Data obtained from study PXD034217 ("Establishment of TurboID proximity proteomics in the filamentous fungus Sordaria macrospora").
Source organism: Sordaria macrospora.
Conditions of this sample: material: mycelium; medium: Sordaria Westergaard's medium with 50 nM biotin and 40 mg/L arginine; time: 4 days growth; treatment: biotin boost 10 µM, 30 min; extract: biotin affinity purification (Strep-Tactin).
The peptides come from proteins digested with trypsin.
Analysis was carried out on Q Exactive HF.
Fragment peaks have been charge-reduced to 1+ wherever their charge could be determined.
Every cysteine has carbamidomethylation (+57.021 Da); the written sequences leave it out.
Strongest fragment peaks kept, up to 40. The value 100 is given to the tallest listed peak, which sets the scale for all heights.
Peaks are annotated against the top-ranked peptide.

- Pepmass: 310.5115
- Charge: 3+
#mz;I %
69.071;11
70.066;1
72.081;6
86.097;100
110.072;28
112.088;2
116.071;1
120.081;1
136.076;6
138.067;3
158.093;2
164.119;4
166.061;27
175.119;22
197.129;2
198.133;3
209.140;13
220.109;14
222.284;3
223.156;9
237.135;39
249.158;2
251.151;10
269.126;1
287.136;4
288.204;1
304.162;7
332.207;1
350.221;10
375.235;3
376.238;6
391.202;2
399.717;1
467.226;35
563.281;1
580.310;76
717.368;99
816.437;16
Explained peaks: 175.119 [y1 +R] | 304.162 [y2 +E] | 467.226 [y3 +Y] | 580.310 [y4 +L] | 717.368 [y5 +H] | 816.437 [y6 +V] | 350.221 [b3 +IVH] | 158.093 [y1-17] | 287.136 [y2-17] | 563.281 [y4-17] | 399.717 [y6-18^2] | 332.207 [b3-18] | 209.140 [int VH-28] | 223.156 [int HL-28] | 237.135 [int VH] | 251.151 [int HL] | 72.081 [V immonium] | 86.097 [L/I immonium] | 110.072 [H immonium] | 112.088 [R-17 immonium] | 136.076 [Y immonium]
Interpretation: IVHLYER
Conf.: 99%
Competing matches: none close
PTMs: none; Molecular formula: C43H68N12O11; Theoretical neutral mass: 928.5131 Da; Error: -0.4 ppm; Bonds covered: 6 of 6; Source protein: Pyruvate carboxylase (SMACR_05967, A0A8S8ZUM7); Residues: 244-250; Organism: Sordaria macrospora; Neutral mass: 928.513 Da; Residues whose order the peaks leave open: none